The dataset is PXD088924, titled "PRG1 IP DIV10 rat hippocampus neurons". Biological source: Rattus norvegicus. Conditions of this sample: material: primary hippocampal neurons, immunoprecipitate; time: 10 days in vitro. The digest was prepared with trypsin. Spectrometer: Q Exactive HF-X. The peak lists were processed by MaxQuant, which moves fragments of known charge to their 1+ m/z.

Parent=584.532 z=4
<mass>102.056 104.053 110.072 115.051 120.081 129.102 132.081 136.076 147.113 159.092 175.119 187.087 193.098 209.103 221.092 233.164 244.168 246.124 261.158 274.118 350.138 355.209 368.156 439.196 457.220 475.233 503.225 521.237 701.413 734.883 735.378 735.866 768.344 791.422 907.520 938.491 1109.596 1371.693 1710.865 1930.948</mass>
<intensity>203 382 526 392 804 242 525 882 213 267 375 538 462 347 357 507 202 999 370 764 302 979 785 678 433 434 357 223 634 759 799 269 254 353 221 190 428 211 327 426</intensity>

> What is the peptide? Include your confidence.
SWMGYELPFDRHDWIINR
How sure: high

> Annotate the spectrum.
imm(E) at 102.056, imm(M) at 104.053, imm(H) at 110.072, imm(F) at 120.081, imm(Y) at 136.076, imm(W) at 159.092, y1 at 175.119, int(GY-CO) at 193.098, int(GY) at 221.092, a2 at 246.124, b2 at 274.118, int(GYE) at 350.138, y5 at 701.413, y11++ at 734.883, y11++ M+1 at 735.378, int(PFDRHD) at 768.344, y12++ at 791.422, y8 at 1109.596, y10 at 1371.693, y13 at 1710.865, y15 at 1930.948

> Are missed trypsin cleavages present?
Missed sites: 1, after R11.

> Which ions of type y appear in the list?
y1, y5, y8, y10, y11, y12, y13 and y15.